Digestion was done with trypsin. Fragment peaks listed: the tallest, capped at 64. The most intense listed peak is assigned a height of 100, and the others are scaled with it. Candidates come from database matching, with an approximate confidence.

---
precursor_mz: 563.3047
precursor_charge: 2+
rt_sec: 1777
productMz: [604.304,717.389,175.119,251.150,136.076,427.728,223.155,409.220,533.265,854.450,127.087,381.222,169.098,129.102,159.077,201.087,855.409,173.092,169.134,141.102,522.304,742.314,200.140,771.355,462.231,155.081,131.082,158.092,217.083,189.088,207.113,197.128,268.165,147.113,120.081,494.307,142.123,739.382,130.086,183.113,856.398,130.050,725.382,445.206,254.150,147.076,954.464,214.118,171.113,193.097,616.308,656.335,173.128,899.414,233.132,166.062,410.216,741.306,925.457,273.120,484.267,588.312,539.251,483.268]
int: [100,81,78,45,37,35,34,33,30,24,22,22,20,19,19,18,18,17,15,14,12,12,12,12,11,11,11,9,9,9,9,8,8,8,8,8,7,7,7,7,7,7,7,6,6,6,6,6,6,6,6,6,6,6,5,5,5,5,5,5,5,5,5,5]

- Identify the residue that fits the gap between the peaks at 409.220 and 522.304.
  The interval measures 113.084 and matches leucine or isoleucine (L/I), residue mass 113.084.

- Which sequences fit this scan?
  SALHLAAATDR
Est. probability: 99%
Could also be: -

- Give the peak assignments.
    604.304 y6
  717.389 y7
  175.119 y1
  251.150 int. LH
  427.728 y8++
  223.155 int. LH-CO
  409.220 b4
  533.265 y5
  854.450 y8
  381.222 a4
  159.077 b2
  173.092 int. AT
  522.304 b5
  462.231 y4
  155.081 int. AT-H2O
  131.082 a2
  158.092 y1-NH3
  217.083 int. TD
  189.088 int. TD-CO
  494.307 a5
  445.206 y4-NH3
  254.150 b3-H2O
  214.118 int. AAA
  273.120 y2-NH3
  484.267 y9++